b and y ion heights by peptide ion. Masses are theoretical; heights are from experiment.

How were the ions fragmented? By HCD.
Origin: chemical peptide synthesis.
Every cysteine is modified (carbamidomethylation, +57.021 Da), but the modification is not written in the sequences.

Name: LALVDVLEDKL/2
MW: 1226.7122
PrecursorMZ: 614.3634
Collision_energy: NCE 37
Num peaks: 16
132.102 1 y1
185.128 100 b2
260.197 25 y2
298.213 34 b3
375.224 27 y3
397.281 2 b4
504.266 22 y4
512.308 5 b5
611.376 3 b6
617.350 28 y5
716.419 17 y6
831.446 49 y7
930.514 30 y8
1043.598 16 y9
1096.625 1 b10
1114.635 11 y10

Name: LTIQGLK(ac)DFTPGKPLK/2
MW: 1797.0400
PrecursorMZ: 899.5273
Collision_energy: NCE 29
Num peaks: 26
147.113 13 y1
215.139 29 b2
260.197 5 y2
328.223 2 b3
357.250 84 y3
456.282 10 b4
513.303 11 b5
542.366 5 y5
626.387 7 b6
639.419 100 y6
671.890 12 y12++
735.919 29 y13++
740.466 24 y7
792.461 33 y14++
796.493 8 b7
842.985 10 y15++
887.535 26 y8
911.520 8 b8
1002.562 48 y9
1058.588 2 b9
1159.636 8 b10
1172.667 59 y10
1285.751 18 y11
1342.773 76 y12
1470.832 13 y13
1583.916 2 y14

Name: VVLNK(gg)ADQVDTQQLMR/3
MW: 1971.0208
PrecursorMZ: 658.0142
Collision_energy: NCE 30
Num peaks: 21
175.119 21 y1
199.144 63 b2
306.159 15 y2
312.228 5 b3
419.243 13 y3
491.769 3 b8++
541.304 8 b9++
547.302 26 y4
649.341 5 b11++
668.409 4 b5
675.361 26 y5
773.886 21 y12++
776.408 46 y6
830.907 14 y13++
887.449 28 y14++
891.435 100 y7
982.532 8 b8
990.504 35 y8
1118.562 13 y9
1233.589 17 y10
1304.626 22 y11

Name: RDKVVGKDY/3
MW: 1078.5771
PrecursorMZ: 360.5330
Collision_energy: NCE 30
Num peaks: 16
182.081 10 y1
200.619 2 b3++
250.153 26 b4++
272.135 28 b2
291.150 4 y5++
297.108 7 y2
299.687 3 b5++
392.245 16 b7++
400.230 100 b3
425.203 12 y3
449.759 7 b8++
482.225 42 y4
499.299 22 b4
581.293 23 y5
598.367 9 b5
655.389 9 b6

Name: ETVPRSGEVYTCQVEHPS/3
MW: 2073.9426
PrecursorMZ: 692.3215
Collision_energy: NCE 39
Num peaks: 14
106.050 3 y1
203.103 100 y2
231.098 14 b2
340.162 35 y3
469.204 13 y4
568.273 16 y5
583.320 4 b5
696.331 8 y6
727.373 11 b7
856.416 90 b8
873.399 3 y15++
955.484 35 b9
957.409 10 y8
1118.548 11 b10

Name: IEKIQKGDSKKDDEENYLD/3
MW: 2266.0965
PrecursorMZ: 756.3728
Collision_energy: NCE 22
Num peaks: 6
243.134 10 b2
247.129 40 y2
678.302 10 y11++
929.463 30 b16++
1010.995 100 b17++
1012.992 10 y17++

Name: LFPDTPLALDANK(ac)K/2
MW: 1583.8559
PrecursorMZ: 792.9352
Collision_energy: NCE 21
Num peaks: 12
261.160 4 b2
574.287 3 b5
617.325 2 y5
662.859 100 y12++
730.409 1 y6
736.393 4 y13++
784.424 2 b7
801.446 1 y7
1011.583 9 y9
1112.631 2 y10
1227.658 1 y11
1324.711 8 y12

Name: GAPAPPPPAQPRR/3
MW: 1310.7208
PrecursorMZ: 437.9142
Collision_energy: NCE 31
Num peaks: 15
129.066 4 b2
175.119 23 y1
226.119 20 b3
297.156 6 b4
362.714 10 y6++
394.208 2 b5
411.241 82 y7++
459.767 97 y8++
491.261 2 b6
508.293 100 y9++
543.812 19 y10++
592.338 6 y11++
724.421 7 y6
821.474 13 y7
918.527 5 y8

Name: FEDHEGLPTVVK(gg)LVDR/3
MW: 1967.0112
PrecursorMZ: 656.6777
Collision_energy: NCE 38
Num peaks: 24
175.119 56 y1
277.118 4 b2
290.146 18 y2
372.722 4 y5++
389.214 32 y3
392.145 2 b3
422.256 9 y6++
463.206 6 b8++
502.298 78 y4
513.730 2 b9++
529.204 11 b4
570.840 3 y9++
658.247 20 b5
715.268 38 b6
744.436 93 y5
828.352 100 b7
843.505 75 y6
925.405 2 b8
942.573 28 y7
1026.453 12 b9
1043.621 13 y8
1125.521 7 b10
1140.674 9 y9
1224.589 3 b11

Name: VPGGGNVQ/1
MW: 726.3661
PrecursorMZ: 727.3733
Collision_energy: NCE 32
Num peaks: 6
147.076 11 y1
197.128 11 b2
246.145 12 y2
482.236 92 b6
581.304 55 b7
628.305 100 y7

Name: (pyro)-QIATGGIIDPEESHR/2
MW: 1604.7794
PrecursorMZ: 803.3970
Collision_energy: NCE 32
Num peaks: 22
175.119 8 y1
225.123 1 b2
296.160 7 b3
312.178 3 y2
397.208 13 b4
399.210 9 y3
435.191 2 y7++
454.230 9 b5
491.733 2 y8++
511.251 41 b6
528.253 7 y4
605.297 2 y11++
624.335 6 b7
655.820 1 y12++
657.295 2 y5
754.348 100 y6
869.375 28 y7
982.459 28 y8
1095.543 4 y9
1152.564 6 y10
1209.586 9 y11
1310.634 1 y12

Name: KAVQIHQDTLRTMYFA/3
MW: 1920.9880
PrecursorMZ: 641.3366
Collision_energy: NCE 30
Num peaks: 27
200.139 5 b2
237.123 45 y2
299.208 3 b3
339.208 6 b6++
400.187 3 y3
403.238 7 b7++
427.266 2 b4
460.751 10 b8++
511.275 4 b9++
540.350 11 b5
645.867 7 b11++
677.409 14 b6
691.830 12 y11++
696.391 10 b12++
761.912 53 b13++
788.376 6 y6
812.401 6 y13++
843.443 100 b14++
861.935 19 y14++
897.454 25 y15++
901.460 5 y7
916.977 20 b15++
920.495 3 b8
1002.508 8 y8
1117.535 15 y9
1245.593 8 y10
1382.652 4 y11